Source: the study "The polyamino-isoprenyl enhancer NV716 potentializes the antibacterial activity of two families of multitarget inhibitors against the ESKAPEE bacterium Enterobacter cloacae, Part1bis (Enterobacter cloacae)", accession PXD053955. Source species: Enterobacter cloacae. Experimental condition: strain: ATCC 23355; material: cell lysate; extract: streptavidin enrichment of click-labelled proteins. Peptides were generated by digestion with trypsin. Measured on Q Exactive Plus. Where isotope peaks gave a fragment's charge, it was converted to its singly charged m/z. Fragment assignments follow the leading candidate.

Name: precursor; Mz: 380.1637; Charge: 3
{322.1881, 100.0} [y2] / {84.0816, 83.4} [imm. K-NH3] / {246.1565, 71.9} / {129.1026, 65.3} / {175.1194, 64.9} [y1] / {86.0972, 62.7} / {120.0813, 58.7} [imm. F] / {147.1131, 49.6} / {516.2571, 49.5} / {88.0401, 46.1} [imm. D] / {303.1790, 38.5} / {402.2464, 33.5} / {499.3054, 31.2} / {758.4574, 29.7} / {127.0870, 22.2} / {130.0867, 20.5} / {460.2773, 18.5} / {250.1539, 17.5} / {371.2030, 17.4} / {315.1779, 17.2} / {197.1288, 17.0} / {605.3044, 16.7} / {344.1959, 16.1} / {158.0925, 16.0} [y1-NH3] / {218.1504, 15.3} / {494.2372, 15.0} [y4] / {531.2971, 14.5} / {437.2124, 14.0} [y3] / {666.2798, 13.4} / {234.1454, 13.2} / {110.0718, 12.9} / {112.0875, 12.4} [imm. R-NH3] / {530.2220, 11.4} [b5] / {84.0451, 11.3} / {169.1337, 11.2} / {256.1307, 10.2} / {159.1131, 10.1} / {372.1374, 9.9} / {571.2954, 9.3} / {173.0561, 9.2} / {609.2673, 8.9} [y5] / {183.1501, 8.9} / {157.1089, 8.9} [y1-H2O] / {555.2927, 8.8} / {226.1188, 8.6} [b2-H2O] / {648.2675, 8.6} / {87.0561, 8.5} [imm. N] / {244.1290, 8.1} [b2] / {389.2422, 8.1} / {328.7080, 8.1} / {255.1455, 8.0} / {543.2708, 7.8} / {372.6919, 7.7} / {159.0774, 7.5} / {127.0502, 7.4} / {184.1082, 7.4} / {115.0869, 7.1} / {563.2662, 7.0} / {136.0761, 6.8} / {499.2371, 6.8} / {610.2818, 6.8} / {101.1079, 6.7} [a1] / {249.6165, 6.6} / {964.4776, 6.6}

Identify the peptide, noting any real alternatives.
1. KDNGDDGDFR [very high, 99%]

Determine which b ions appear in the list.
b2 and b5.

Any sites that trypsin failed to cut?
missed=1; after K1.

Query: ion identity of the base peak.
Peak at m/z 322.1881, assigned y2: the last 2 residues (FR), charge 1+.

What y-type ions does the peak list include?
y1, y2, y3, y4 and y5.